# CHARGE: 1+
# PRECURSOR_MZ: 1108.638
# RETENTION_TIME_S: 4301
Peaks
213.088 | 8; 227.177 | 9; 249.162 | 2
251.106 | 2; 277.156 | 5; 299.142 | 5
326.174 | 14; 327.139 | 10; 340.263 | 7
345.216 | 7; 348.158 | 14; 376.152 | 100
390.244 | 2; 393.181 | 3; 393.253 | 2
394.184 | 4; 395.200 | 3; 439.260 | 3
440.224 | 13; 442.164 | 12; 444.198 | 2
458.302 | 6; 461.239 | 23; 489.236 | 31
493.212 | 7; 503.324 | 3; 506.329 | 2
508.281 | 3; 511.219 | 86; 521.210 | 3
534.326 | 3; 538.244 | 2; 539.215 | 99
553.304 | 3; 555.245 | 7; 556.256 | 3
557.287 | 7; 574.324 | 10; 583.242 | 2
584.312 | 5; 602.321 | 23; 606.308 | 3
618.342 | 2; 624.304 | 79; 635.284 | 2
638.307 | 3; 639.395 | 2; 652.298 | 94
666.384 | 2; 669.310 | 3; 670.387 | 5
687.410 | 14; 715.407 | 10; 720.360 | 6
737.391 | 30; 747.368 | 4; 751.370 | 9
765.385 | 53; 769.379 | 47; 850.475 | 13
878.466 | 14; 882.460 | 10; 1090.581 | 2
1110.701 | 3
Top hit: LLLPDYYLV
Assignment confidence: 90%
Competing matches: nothing close
Mods: none; Formula: C56H85N9O14; Theoretical neutral mass: 1107.6216 Da; Intensity explained: 15%; Backbone bonds with an ion: 5 of 8; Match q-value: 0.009; Protein: Staphylococcal nuclease domain-containing protein 1 (SND1, Q7KZF4); Position in protein: 211-219; Measured neutral mass: 1107.631 Da
Peak assignments: y4 at 557.29, y6 at 769.38, y7 at 882.46, b2 at 227.18, b3 at 340.26, b6 at 715.41, b7 at 878.47, y6-H2O at 751.37, b5-H2O at 534.33, a6 at 687.41, a7 at 850.48

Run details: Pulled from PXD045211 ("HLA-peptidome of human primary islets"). Sample from Homo sapiens. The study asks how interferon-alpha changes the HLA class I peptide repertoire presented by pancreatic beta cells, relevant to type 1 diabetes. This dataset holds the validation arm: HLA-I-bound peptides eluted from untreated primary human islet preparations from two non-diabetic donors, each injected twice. Sample conditions: material: pancreatic islets; clinical group: non-diabetic donor; treatment: none (untreated); extract: HLA class I-bound peptides (W6/32 immunoprecipitation). Protease: none. Acquired on timsTOF SCP.